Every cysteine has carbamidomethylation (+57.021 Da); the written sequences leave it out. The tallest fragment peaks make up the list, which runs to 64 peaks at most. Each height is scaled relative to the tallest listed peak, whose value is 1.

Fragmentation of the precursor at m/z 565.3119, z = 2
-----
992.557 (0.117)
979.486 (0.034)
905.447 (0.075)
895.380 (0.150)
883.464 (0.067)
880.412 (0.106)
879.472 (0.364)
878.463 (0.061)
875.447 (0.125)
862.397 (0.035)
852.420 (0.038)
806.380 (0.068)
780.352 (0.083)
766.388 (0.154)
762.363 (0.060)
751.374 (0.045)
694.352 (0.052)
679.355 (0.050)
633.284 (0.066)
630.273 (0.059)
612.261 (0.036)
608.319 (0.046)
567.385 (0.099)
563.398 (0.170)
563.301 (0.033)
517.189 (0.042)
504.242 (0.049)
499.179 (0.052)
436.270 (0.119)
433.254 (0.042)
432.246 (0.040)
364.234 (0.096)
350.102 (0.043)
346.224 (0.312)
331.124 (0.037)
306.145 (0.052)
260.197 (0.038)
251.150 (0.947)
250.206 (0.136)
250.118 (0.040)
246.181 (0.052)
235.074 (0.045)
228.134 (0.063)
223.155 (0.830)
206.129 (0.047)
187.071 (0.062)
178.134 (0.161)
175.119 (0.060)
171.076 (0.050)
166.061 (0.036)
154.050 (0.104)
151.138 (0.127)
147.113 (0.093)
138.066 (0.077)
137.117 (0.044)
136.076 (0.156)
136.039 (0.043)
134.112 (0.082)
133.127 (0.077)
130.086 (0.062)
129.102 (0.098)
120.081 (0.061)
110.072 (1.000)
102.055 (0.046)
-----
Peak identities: immonium H 110.07 | y1-H2O 129.10 | y1-NH3 130.09 | y1 147.11 | a2 223.16 | b2 251.15 | y2 260.20 | b3-H2O 346.22 | b3 364.23 | y6 608.32 | y8 766.39 | b9-H2O 852.42 | y9 879.47 | y10 992.56
Possible peptides:
1. HLLASSSSSLK, 0.90
Calculated mass: 1128.6139 Da
Precursor mass error: -4.1 ppm
Matched intensity: 54%
Backbone bonds with an ion: 6 of 10
Precursor neutral mass: 1128.609 Da

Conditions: The biological source of the sample is Homo sapiens. Experimental condition: strain: SH-SY5Y; material: cells; genotype: tetracycline-inducible TrkA expression, induced; treatment: NGF, unstimulated control (SILAC mix); method: Q Exactive, triple SILAC labelling; extract: whole proteome, fractionated; silac time points: 0, 24, 48 h; fraction: F8. The fragmentation method was HCD.